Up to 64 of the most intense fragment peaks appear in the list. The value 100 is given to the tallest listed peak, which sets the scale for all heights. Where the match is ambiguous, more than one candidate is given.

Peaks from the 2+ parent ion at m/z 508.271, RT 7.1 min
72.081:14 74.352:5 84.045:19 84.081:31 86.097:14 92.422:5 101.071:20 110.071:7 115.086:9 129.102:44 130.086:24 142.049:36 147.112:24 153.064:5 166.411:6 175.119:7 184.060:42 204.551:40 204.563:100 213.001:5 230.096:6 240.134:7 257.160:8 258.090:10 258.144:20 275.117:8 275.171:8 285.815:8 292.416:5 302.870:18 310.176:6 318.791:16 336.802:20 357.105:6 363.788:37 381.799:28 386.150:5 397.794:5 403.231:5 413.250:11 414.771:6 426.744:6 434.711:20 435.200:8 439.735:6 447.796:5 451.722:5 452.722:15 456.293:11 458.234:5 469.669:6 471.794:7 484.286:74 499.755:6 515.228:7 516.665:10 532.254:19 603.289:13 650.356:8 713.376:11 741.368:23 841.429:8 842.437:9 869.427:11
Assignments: 147.11 y1+, 275.17 y2+, 435.20 y3+, 532.25 y4+, 603.29 y5+, 413.25 b3+, 484.29 b4+, 741.37 b6+, 869.43 b7+, 129.10 y1-H2O+, 130.09 y1-NH3+, 257.16 y2-H2O+, 258.14 y2-NH3+, 515.23 y4-NH3+, 456.29 a4+, 713.38 a6+, 841.43 a7+, 499.76 precursor-NH3++, 386.15 int PC(cam)Q, 84.05 immonium Q-NH3, 84.08 immonium K-NH3, 86.10 immonium L/I, 101.07 immonium Q, 842.44 a7+ iso1
Best match: (ac)-RTIAPC(cam)QK - more likely than not
Measured neutral mass: 1014.527 Da

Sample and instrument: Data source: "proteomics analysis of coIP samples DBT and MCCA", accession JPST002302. Sample species: Mus musculus. Experimental condition: genotype: wild type; treatment: IgG control pull-down. The proteins underwent trypsin digestion. The measurements used Q Exactive as the mass spectrometer and HCD for fragmentation.